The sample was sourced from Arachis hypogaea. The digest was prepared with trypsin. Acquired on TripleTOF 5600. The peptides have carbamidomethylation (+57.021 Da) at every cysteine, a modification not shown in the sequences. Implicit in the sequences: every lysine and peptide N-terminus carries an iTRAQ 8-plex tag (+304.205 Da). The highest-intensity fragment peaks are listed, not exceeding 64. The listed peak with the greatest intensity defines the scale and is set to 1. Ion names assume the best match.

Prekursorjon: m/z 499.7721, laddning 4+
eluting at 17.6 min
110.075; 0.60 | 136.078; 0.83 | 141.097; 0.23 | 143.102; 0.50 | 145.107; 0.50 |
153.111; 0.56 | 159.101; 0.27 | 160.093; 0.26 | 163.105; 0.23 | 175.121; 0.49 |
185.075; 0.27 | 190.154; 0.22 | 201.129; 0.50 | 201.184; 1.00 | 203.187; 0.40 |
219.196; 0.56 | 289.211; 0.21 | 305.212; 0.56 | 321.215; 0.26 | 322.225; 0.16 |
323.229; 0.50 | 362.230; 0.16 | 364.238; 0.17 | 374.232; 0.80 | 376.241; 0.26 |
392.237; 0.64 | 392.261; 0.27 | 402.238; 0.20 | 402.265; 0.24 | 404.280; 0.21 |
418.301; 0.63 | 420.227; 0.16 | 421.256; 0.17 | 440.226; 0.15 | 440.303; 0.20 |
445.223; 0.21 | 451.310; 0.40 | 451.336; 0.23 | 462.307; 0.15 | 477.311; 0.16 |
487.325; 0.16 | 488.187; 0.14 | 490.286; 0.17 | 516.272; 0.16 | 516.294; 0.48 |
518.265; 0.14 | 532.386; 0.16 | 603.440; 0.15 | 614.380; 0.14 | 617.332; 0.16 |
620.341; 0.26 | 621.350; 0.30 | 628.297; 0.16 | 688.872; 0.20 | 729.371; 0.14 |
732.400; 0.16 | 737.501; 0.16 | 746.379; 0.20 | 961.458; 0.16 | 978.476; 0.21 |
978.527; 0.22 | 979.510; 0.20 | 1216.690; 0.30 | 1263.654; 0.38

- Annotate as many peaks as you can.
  {"136.078": "imm Y", "305.212": "tag ion", "175.121": "y1", "516.294": "y4", "1263.654": "y10", "1216.690": "b8", "688.872": "y11(2+)", "402.238": "y3", "746.379": "y12(2+)", "617.332": "y5", "732.400": "b10-NH3(2+)", "961.458": "y8-NH3", "487.325": "b2-H2O"}

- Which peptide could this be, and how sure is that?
  SLDIERPTYTNLNR
Match confidence: 99%

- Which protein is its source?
  Tubulin alpha chain (Ahy_A06g029215, A0A445CSS4), residues 216 to 229; number of other genes with the same peptide: 3.

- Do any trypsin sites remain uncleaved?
  None.

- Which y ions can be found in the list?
  y1, y3, y4, y5, y10, y11 and y12.